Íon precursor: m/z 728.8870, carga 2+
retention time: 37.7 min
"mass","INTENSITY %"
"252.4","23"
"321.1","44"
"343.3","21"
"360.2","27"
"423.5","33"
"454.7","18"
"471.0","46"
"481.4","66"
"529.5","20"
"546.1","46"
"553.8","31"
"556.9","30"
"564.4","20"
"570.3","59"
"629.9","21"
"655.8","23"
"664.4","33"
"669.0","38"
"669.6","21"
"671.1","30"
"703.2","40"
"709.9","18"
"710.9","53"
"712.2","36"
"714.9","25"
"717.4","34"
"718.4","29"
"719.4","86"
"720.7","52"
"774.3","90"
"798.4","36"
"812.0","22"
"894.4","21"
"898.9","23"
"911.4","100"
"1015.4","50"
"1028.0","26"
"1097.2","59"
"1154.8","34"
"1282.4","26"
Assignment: AGAIEQLEVWGQR [0.99]
Modifications: none; Calculated monoisotopic mass: 1455.7470 Da; Error: +8.5 ppm; Share of listed intensity explained: 38%; Backbone bonds with an ion: 6 of 12; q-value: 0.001; Source protein: Signal recognition particle receptor FtsY (ftsY, A0A2T5IAD9); Protein's organism: Trichococcus patagoniensis; Neutral mass: 1455.759 Da
Fragment ions: 360.2 = y3 +GQR; 546.1 = y4 +W; 774.3 = y6 +EV; 1015.4 = y8 +QL; 570.3 = b6; 911.4 = b9 +LEV; 1282.4 = b12 +WGQ; 655.8 = y11-H2O(2+); 894.4 = b9-NH3; 719.4 = prec-H2O(2+); 720.7 = prec-NH3(2+)

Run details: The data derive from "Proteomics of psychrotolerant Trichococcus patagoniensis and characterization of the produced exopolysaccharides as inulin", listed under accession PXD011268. Sample organism: Trichococcus patagoniensis. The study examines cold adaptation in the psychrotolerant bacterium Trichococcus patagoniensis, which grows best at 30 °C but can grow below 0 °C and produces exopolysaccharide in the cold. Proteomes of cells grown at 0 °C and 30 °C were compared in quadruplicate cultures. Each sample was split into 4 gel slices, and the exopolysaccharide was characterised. Sample details: strain: DSM 18806T; material: cells; treatment: growth at 0 °C; extract: French press lysate, in-gel tryptic digest; fraction: gel slice c. The digesting enzyme was trypsin. Instrument: LTQ Orbitrap, CID. The fragment scans are low resolution (about ±0.5 m/z).